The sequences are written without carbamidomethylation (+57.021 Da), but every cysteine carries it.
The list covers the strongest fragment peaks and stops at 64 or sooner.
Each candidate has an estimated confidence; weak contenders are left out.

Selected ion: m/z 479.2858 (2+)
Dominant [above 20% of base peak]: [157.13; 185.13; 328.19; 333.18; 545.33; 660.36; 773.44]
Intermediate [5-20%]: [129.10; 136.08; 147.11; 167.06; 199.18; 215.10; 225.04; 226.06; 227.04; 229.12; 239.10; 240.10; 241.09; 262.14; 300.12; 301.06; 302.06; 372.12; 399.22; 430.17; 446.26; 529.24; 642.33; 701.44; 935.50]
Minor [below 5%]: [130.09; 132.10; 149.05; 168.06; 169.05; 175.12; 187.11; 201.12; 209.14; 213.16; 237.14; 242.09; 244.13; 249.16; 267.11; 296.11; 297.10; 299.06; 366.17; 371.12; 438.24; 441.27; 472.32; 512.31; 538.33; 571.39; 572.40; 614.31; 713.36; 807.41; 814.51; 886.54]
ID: ALIDVLADK
Estimated confidence: 0.99
Alternative assignments: none found
PTMs: none
Calculated mass: 956.5542 Da
Mass error: +2.9 ppm
Explained intensity: 65%
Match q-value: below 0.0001
From protein: Acetyltransferase, GNAT family (BruAb1_1881, Q57AZ1)
Protein's organism: Brucella abortus
Identified fragments: y1 +K = 147.11, y2 +D = 262.14, y3 +A = 333.18, y4 +L = 446.26, y5 +V = 545.33, y6 +D = 660.36, y7 +I = 773.44, b2 +AL = 185.13, b5 +IDV = 512.31, y1-H2O = 129.10, y1-NH3 = 130.09, y2-H2O = 244.13, a2 = 157.13, internal DV-CO = 187.11, internal ID-CO = 201.12, internal VL = 213.16, internal DV = 215.10, internal ID = 229.12, internal IDV = 328.19, internal DVLA = 399.22, internal LIDV = 441.27

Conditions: The sample was obtained from Brucella abortus. Cells were washed, sonicated in lysis buffer, then proteins were reduced, alkylated and trypsin-digested in solution. Nano-LC C18, 195 min gradient, Q Exactive HF, data-dependent top-15 HCD, label-free quantification with Proteome Discoverer/SEQUEST. The sample: strain: 104-M; material: cells. The enzyme used for digestion was trypsin.